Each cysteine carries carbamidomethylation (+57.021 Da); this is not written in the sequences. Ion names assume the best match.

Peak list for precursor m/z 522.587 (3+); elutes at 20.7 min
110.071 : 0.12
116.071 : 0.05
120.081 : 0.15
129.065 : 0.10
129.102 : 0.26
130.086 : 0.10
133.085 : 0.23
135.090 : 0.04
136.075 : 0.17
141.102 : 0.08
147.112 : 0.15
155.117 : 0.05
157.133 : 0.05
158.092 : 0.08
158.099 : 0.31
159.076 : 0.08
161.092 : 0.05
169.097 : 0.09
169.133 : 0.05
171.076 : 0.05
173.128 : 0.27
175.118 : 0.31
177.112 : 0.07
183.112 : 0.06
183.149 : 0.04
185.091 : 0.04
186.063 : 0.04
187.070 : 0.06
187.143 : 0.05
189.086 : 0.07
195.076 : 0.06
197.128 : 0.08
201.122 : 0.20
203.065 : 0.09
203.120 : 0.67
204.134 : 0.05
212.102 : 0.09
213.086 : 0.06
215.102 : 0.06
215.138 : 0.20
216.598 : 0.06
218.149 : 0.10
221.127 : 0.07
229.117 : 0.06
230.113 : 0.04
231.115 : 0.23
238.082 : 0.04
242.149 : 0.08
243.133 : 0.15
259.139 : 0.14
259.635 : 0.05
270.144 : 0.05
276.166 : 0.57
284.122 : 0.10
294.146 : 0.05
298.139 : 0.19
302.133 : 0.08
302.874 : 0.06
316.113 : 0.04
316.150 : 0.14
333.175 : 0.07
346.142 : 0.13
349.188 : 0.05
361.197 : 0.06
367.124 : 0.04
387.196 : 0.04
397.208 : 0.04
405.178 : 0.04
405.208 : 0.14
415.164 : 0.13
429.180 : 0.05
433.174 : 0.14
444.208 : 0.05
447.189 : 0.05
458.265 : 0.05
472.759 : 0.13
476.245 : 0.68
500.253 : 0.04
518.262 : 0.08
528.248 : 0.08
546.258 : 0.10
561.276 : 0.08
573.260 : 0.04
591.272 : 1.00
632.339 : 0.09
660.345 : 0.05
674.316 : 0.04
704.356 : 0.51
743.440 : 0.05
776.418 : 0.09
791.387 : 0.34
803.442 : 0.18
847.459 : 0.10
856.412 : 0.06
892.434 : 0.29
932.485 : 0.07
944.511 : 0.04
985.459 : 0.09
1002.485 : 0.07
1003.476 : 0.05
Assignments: 175.12 [y1]; 276.17 [y2]; 405.21 [y3]; 476.25 [y4]; 591.27 [y5]; 704.36 [y6]; 791.39 [y7]; 892.43 [y8]; 231.12 [b2]; 346.14 [b3]; 433.17 [b4]; 546.26 [b5]; 674.32 [b6]; 158.09 [y1-NH3]; 259.14 [y2-NH3]; 387.20 [y3-H2O]; 230.11 [y4-NH3^2]; 573.26 [y5-H2O]; 1002.49 [y9-H2O]; 415.16 [b4-H2O]; 528.25 [b5-H2O]; 203.12 [a2]; 405.18 [a4]; 518.26 [a5]; 159.08 [DA-CO internal]; 161.09 [TS-CO internal]; 171.08 [TS-H2O internal]; 173.13 [SL-CO internal]; 183.11 [SL-H2O internal]; 187.07 [DA internal]; 189.09 [TS internal]; 201.12 [SL internal]; 203.07 [DS internal]; 215.10 [VD internal]; 229.12 [LD internal]; 242.15 [LQ internal]; 284.12 [VDS-H2O internal]; 298.14 [DSL-H2O internal]; 302.13 [VDS internal]; 316.11 [DAE internal]; 316.15 [DSL internal]; 444.21 [DSLQ internal]
First choice: MVDSLQTSLDAETR
Conf.: 99%
Lower-ranked matches: -
PTMs: none
Explained intensity: 61%
Cleavages seen: 12 of 13
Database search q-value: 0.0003
Neutral mass: 1564.739 Da
Residues the ladder does not order: M1-V2

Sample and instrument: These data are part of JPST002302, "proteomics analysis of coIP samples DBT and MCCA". Sample from Mus musculus. Recorded for this sample: genotype: wild type; treatment: anti-MCCA antibody pull-down. Protease: trypsin. The fragmentation method was HCD, and the measurements were made on Q Exactive.